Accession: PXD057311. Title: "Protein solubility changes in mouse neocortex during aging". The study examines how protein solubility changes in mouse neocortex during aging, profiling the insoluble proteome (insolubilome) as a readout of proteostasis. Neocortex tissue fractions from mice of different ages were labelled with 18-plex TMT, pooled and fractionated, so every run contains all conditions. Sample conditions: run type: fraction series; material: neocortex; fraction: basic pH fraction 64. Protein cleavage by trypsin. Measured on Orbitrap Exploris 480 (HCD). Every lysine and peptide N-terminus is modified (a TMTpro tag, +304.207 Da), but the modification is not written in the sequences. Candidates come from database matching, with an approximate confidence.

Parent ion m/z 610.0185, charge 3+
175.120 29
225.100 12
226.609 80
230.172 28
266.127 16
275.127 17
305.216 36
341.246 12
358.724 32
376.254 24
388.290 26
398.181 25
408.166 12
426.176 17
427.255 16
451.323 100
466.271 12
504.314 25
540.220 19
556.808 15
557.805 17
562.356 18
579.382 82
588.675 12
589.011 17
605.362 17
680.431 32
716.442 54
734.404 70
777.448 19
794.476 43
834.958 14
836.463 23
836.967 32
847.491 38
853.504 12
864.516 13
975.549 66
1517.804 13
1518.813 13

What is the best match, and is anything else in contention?
AQTELQHHQK
Reliability: 0.99

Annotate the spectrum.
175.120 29 ?
225.100 12 ?
226.609 80 ?
230.172 28 ?
266.127 16 int QH
275.127 17 int HH
305.216 36 whole tag
341.246 12 ?
358.724 32 y3 2+
376.254 24 b1
388.290 26 ?
398.181 25 ?
408.166 12 ?
426.176 17 ?
427.255 16 y4 2+
451.323 100 y1
466.271 12 ?
504.314 25 b2
540.220 19 ?
556.808 15 b7 2+
557.805 17 ?
562.356 18 y2-NH3
579.382 82 y2
588.675 12 ?
589.011 17 ?
605.362 17 b3
680.431 32 ?
716.442 54 y3
734.404 70 b4
777.448 19 ?
794.476 43 ?
834.958 14 ?
836.463 23 ?
836.967 32 ?
847.491 38 b5
853.504 12 y4
864.516 13 ?
975.549 66 b6
1517.804 13 ?
1518.813 13 ?

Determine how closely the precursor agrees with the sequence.
The calculated m/z comes out at 610.0156, for an error of +4.8 ppm.

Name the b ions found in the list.
b1, b2, b3, b4, b5, b6 and b7.

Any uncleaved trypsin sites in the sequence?
The peptide contains none.

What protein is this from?
Golgb1 protein (Golgb1, B2RWW2), residues 2256 to 2265.